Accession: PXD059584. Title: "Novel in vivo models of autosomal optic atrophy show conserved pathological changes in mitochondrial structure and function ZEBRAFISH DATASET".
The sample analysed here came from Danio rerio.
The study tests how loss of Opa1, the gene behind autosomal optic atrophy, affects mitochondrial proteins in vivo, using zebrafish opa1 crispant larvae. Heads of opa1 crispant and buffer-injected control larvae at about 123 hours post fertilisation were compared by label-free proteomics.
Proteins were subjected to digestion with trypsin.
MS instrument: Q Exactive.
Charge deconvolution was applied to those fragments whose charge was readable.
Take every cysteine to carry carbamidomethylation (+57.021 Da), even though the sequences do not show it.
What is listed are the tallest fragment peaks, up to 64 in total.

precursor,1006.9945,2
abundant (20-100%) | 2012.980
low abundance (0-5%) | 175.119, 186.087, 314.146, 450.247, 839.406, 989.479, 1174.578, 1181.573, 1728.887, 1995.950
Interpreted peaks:
| m/z | ion |
|---|---|
| 175.12 | y_1 +R |
| 450.25 | y_3 +FQ |
| 839.41 | y_6 +YPE |
| 1181.57 | y_9 +RGE |
| 186.09 | b_2 +GQ |
| 314.15 | b_3 +Q |
| 1174.58 | b_10 |
| 2012.98 | precursor |
Candidates, best first: {"GQQYILERGEYPEFQR": "90%"}
Modifications: none | Intensity explained: 95% | Bond coverage: 6 of 15 | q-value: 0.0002 | Source protein: Gamma-crystallin N-B (crygnb, Q6DGY7) | Protein positions: 59-74 | Observed mass: 2011.974 Da